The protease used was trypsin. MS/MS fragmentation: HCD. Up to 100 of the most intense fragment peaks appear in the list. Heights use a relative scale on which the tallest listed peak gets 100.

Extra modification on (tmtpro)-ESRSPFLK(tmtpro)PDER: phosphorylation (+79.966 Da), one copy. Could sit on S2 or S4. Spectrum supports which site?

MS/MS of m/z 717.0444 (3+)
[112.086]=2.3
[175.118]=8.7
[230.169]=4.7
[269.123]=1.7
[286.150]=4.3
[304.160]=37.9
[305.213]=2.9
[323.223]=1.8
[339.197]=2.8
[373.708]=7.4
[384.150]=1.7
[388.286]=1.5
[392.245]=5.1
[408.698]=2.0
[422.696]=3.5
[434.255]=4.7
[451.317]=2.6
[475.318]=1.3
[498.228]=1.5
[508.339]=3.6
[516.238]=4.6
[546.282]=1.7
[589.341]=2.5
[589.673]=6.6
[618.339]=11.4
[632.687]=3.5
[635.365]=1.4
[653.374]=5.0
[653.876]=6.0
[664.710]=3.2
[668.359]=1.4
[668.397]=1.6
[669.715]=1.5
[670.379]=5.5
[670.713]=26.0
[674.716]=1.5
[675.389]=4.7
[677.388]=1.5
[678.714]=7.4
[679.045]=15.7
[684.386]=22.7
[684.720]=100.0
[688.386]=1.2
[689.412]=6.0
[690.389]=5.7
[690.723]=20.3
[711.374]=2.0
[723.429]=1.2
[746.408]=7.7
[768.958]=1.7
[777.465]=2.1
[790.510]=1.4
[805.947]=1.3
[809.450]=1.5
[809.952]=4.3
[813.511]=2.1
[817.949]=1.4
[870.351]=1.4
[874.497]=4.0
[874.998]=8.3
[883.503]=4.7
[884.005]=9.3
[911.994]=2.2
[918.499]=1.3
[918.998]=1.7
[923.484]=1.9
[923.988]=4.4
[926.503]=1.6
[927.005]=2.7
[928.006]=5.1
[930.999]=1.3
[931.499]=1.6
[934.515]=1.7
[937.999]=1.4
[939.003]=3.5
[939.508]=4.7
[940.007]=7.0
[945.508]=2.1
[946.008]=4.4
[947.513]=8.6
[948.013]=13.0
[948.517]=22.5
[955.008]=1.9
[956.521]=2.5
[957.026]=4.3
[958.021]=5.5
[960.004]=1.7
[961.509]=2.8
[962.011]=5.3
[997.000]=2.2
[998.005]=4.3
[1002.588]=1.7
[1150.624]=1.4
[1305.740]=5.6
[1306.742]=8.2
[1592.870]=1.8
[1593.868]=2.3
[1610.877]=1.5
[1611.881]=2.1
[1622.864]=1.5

Putting the modification on S4 matches b3++ at 339.197 and b3 at 677.388; putting it on S2 does not. So it is S4: (tmtpro)-ESRS(ph)PFLK(tmtpro)PDER.

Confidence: very strong
Explained peaks:
  112.086 imm(R-NH3)
  175.118 y1
  286.150 y2-H2O
  304.160 y2
  305.213 intact tag
  339.197 b3++
  373.708 b4-H3PO4++
  422.696 b4++
  434.255 b1
  498.228 y4-H2O
  516.238 y4
  653.374 y8++
  653.876 y8++ M+1
  677.388 b3
  684.386 precursor-H3PO4+++
  711.374 precursor-NH3+++
  746.408 b4-H3PO4
  790.510 PFLK(tmtpro) internal
  809.450 y11-H3PO4++
  874.497 b10-H3PO4++
  874.998 b10-H3PO4++ M+1
  923.484 b10++
  1002.588 PFLK(tmtpro)PD internal
  1305.740 y8
  1306.742 y8 M+1